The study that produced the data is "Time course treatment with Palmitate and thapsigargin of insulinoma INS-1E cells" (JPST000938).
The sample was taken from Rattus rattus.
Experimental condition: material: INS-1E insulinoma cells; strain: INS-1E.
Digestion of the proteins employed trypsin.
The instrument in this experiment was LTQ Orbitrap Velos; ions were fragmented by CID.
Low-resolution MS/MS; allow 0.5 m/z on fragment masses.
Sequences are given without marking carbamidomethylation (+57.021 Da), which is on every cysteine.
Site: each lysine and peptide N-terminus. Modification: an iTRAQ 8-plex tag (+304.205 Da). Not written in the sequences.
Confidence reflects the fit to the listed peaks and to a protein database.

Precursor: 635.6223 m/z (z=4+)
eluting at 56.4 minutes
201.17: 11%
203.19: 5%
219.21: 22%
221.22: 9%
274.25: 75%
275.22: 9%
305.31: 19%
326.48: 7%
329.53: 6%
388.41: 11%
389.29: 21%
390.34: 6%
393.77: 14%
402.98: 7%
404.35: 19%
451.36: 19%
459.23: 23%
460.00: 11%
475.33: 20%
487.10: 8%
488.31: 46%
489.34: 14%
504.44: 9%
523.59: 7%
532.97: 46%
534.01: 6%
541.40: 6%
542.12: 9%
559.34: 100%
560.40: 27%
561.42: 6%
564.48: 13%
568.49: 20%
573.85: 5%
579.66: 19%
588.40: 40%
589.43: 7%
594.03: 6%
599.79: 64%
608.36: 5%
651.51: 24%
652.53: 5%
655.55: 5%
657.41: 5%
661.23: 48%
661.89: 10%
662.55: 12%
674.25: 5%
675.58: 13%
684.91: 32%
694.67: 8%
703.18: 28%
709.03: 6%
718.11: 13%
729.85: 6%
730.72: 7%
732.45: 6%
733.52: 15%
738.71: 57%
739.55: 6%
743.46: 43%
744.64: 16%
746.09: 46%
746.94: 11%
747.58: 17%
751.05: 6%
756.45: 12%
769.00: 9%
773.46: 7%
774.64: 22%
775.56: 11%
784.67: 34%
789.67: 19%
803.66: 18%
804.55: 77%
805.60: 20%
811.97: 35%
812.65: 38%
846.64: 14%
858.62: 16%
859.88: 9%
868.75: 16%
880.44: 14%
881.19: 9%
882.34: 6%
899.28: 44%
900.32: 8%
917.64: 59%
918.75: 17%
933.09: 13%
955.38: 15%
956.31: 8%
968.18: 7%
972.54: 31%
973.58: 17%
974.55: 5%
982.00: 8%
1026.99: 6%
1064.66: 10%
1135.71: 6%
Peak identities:
y(2) 274.25
y(3) 389.29
y(3)+i 390.34
b(1) 404.35
b(2) 475.33
y(4) 488.31
y(4)+i 489.34
b(7)^2 532.97
y(5)-H2O 541.40
y(5) 559.34
y(13)^3 579.66
b(3) 588.40
b(3)+i 589.43
b(4)-H2O 657.41
b(4) 675.58
y(10)^2 703.18
y(11)^2 738.71
y(7) 743.46
y(7)+i 744.64
b(9)^2 784.67
b(5) 804.55
b(5)+i 805.60
y(12)^2 811.97
y(8) 858.62
y(13)^2 868.75
b(11)^2 899.28
b(6) 917.64
b(6)+i 918.75
y(14)^2 933.09
y(9) 972.54
y(9)+i 973.58
b(7) 1064.66
b(8) 1135.71
Candidates: {"VAISELFAKNDLAAVDVR": 0.99}
PTMs: only the fixed ones
Chemical formula: C100[13C]14H191N29[15N]2O33
Theoretical neutral mass: 2538.4631 Da
Matched intensity: 52%
Cleavages seen: 15 of 17
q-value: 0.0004
From protein: Nucleolin (Ncl, P13383)
Precursor neutral mass: 2538.460 Da
Order taken from the database: L12-A13, V17-R18